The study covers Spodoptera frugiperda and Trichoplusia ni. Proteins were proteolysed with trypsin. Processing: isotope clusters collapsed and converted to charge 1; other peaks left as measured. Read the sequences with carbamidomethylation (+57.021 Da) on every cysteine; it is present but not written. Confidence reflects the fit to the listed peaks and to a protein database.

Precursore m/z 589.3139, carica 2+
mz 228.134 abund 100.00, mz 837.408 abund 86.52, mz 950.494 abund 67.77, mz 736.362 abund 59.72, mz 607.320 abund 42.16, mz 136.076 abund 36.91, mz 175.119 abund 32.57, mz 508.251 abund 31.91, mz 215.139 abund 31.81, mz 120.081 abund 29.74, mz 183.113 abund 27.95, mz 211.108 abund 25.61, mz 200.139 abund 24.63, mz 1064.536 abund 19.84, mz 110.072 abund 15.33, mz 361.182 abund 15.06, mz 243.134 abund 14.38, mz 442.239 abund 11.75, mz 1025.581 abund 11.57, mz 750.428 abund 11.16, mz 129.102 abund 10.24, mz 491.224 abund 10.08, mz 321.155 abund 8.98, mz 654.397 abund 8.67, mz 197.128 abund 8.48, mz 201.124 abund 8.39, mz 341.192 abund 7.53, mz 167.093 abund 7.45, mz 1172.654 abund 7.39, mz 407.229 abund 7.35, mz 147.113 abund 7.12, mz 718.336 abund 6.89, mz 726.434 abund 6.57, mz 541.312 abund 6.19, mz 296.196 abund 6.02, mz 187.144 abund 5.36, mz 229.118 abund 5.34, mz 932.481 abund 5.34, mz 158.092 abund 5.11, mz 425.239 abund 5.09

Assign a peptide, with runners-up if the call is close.
LNLTEVFGER (secure)

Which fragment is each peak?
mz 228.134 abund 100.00 [b(2)], mz 837.408 abund 86.52 [y(7)], mz 950.494 abund 67.77 [y(8)], mz 736.362 abund 59.72 [y(6)], mz 607.320 abund 42.16 [y(5)], mz 136.076 abund 36.91 [?], mz 175.119 abund 32.57 [y(1)], mz 508.251 abund 31.91 [y(4)], mz 215.139 abund 31.81 [int. LT], mz 120.081 abund 29.74 [immonium F], mz 183.113 abund 27.95 [?], mz 211.108 abund 25.61 [b(2)-NH3], mz 200.139 abund 24.63 [a(2)], mz 1064.536 abund 19.84 [y(9)], mz 110.072 abund 15.33 [?], mz 361.182 abund 15.06 [y(3)], mz 243.134 abund 14.38 [?], mz 442.239 abund 11.75 [?], mz 1025.581 abund 11.57 [?], mz 750.428 abund 11.16 [?], mz 129.102 abund 10.24 [?], mz 491.224 abund 10.08 [y(4)-NH3], mz 321.155 abund 8.98 [?], mz 654.397 abund 8.67 [?], mz 197.128 abund 8.48 [int. LT-H2O], mz 201.124 abund 8.39 [int. EV-CO], mz 341.192 abund 7.53 [?], mz 167.093 abund 7.45 [?], mz 1172.654 abund 7.39 [?], mz 407.229 abund 7.35 [?], mz 147.113 abund 7.12 [?], mz 718.336 abund 6.89 [?], mz 726.434 abund 6.57 [?], mz 541.312 abund 6.19 [?], mz 296.196 abund 6.02 [?], mz 187.144 abund 5.36 [int. LT-CO], mz 229.118 abund 5.34 [int. EV], mz 932.481 abund 5.34 [y(8)-H2O], mz 158.092 abund 5.11 [y(1)-NH3], mz 425.239 abund 5.09 [b(4)-NH3]

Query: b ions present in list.
b2.

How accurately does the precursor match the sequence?
From the calculated m/z, 589.3142, an error of -0.5 ppm follows.

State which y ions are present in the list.
y1, y3, y4, y5, y6, y7, y8 and y9.

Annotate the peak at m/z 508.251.
The peak at m/z 508.251 is assigned to y(4), which represents the last 4 residues (FGER), charge 1+.